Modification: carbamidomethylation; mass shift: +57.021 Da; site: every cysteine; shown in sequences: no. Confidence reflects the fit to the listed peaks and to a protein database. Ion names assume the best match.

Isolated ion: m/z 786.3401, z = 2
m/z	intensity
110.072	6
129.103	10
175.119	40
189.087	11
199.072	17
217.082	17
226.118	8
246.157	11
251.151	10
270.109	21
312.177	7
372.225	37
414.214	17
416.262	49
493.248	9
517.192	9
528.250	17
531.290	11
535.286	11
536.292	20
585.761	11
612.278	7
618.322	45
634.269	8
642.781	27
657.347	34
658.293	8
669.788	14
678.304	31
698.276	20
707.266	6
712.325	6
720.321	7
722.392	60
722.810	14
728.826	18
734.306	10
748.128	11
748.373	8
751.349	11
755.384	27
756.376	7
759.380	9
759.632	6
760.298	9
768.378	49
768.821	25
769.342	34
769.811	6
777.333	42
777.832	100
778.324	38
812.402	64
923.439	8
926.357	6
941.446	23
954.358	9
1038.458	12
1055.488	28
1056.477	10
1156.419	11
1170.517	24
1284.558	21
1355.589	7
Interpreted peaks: 110.07 imm H, 175.12 y1, 189.09 a2, 199.07 b2-H2O, 217.08 b2, 246.16 y2, 270.11 b3-H2O, 416.26 y4, 517.19 b5, 528.25 y10(2+), 531.29 y5, 585.76 y11(2+), 618.32 y6, 634.27 y12-NH3(2+), 642.78 y12(2+), 669.79 y13-NH3(2+), 678.30 y13(2+), 728.83 y14(2+), 755.38 y7, 777.33 parent-H2O(2+), 777.83 parent-NH3(2+), 812.40 y8, 923.44 y9-H2O, 926.36 a9, 941.45 y9, 954.36 b9, 1038.46 y10-NH3, 1055.49 y10, 1156.42 b11, 1170.52 y11, 1284.56 y12, 1355.59 y13
Sequence: DTANDNEGHSDGLAR - 99%
PTMs: none; Formula: C60H94N22O28; Calculated mass: 1570.6608 Da; Protein: E3 ubiquitin-protein ligase Praja-1 (PJA1, Q8NG27); Observed mass: 1570.666 Da

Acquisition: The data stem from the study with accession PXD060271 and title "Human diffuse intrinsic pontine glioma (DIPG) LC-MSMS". In terms of species, the sample is from Homo sapiens. Digestion: trypsin. Mass spectrometer Q Exactive HF, fragmentation HCD.